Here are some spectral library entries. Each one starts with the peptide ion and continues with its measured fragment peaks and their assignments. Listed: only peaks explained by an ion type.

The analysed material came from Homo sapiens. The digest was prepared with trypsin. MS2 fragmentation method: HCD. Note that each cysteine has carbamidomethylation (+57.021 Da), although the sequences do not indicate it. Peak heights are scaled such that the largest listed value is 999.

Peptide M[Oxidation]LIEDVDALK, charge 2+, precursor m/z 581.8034
* 233.132 Th / 999 <a2>
* 129.102 Th / 568 <y1-18>
* 261.126 Th / 421 <b2>
* 147.113 Th / 411 <y1>
* 902.481 Th / 333 <y8>
* 374.210 Th / 327 <b3>
* 789.399 Th / 318 <y7>
* 130.086 Th / 251 <y1-17>
* 197.128 Th / 227 <b2-64>
* 549.803 Th / 178 <precursor-64^2+>
* 331.234 Th / 151 <y3>
* 260.197 Th / 146 <y2>
* 545.330 Th / 128 <y5>
* 660.360 Th / 128 <y6>
Confidence: 99%